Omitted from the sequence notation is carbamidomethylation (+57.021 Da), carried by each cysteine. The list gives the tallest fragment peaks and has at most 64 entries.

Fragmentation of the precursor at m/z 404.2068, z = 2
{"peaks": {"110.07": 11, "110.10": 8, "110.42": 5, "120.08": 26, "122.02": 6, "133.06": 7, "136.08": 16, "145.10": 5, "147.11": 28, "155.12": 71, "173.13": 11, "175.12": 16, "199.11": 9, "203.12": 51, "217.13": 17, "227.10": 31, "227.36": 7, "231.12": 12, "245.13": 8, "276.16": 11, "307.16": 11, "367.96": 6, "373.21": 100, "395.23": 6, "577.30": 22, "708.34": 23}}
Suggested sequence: VMGFPEK
Confidence in the match: 99%
Alternative assignments: n/a
Mods: none; Molecular formula: C37H58N8O10S; Precursor error: -0.8 ppm; Share of listed intensity explained: 64%; Backbone bonds with an ion: 5 of 6; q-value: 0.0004; Protein match: Intermembrane lipid transfer protein VPS13C (VPS13C, Q709C8); Position in protein: 2444-2450
Interpreted peaks: {"y1": 147.11, "y2": 276.16, "y3": 373.21, "y5": 577.30, "y6": 708.34, "b2": 231.12, "a2": 203.12, "int PE-CO": 199.11, "int FP-CO": 217.13, "int PE": 227.10, "int FP": 245.13, "imm. F": 120.08}

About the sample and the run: Organism: Homo sapiens. Recorded for this sample: strain: ARPE-19; material: late endosomes; genotype: wild type. Enzymatic digestion was performed using trypsin. Instrument | Q Exactive HF.